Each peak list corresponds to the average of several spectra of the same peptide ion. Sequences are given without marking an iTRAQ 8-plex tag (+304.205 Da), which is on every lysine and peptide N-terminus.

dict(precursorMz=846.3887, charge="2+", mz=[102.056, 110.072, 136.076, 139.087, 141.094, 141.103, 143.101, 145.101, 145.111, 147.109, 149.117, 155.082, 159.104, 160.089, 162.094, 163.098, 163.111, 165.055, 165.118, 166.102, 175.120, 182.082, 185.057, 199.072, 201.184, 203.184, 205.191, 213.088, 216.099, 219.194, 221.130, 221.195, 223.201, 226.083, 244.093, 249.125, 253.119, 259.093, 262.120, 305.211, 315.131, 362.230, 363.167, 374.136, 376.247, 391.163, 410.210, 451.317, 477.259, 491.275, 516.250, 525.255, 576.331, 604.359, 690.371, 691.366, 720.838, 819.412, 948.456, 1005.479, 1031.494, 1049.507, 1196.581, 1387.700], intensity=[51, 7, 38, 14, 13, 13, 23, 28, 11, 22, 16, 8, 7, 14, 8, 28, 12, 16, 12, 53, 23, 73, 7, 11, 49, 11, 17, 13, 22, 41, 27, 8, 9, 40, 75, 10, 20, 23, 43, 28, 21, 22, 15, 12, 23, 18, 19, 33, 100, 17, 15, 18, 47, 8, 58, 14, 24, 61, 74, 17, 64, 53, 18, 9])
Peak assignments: y1 at 182.082, y2 at 253.119, b1 at 362.230, b2 at 477.259, b3 at 576.331, b4 at 690.371, b5 at 819.412, b6 at 948.456, b7 at 1049.507, b8 at 1196.581, b7-H2O at 1031.494, int(NEA) at 315.131, int(TFN) at 363.167, int(FNE) at 391.163, Imm-E at 102.056, Imm-Y at 136.076, cleaved tag at 305.211, b4+i at 691.366
Interpretation: GDVNEETFNEAY 0.99
Modified residues: only the fixed ones
Calculated monoisotopic mass: 1690.7629 Da
Source protein: Inducible lysine decarboxylase (cadA, P0A9H3)
Stretches of unproven order: N9-E10

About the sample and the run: Origin (species): Escherichia coli. Method used for fragmentation: HCD.